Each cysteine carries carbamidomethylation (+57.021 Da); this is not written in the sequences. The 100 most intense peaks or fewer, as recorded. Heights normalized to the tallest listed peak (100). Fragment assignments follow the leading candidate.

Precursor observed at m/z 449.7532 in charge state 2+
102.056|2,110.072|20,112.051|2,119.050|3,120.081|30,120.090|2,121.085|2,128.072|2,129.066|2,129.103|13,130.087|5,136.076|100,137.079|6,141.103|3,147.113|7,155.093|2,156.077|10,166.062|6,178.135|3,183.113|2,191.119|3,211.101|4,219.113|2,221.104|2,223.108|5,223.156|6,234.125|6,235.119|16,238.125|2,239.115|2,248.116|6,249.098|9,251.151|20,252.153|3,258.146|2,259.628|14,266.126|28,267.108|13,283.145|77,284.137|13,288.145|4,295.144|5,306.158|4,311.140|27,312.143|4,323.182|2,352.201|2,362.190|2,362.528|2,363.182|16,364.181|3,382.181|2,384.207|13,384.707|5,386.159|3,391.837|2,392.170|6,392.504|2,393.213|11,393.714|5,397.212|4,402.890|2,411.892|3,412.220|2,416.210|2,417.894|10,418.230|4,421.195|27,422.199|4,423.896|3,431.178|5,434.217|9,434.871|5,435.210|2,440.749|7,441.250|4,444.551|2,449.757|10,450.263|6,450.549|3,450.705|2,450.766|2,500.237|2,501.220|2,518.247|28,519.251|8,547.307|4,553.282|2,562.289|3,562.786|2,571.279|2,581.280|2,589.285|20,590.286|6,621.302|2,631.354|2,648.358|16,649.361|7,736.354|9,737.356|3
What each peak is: 102.06 imm(E), 110.07 imm(H), 129.10 y1-H2O, 130.09 y1-NH3, 147.11 y1, 223.16 a2, 251.15 b2, 252.15 b2+i, 258.15 y2-H2O, 352.20 b3, 384.21 y7-H2O(2+), 384.71 y7-H2O(2+)+i, 393.21 y7(2+), 393.71 y7(2+)+i, 416.21 y4-H2O, 440.75 precursor-H2O(2+), 441.25 precursor-H2O(2+)+i, 449.76 precursor(2+), 450.26 precursor(2+)+i, 450.77 precursor(2+)+2i, 547.31 y5, 648.36 y6, 649.36 y6+i
Putative peptide: LHTLASEK [good]
Modified residues: none; Error: -0.1 ppm; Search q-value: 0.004; Species: Mus musculus; Measured neutral mass: 897.492 Da; Order not fixed by the main ion series: L4-E7

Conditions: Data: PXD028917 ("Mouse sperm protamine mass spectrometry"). Sample source (organism): Mus musculus. Experimental condition: material: sperm; extract: acid-extracted protein, gel band of protamine 1 and 2. The protease used was trypsin. Instrument = Q Exactive.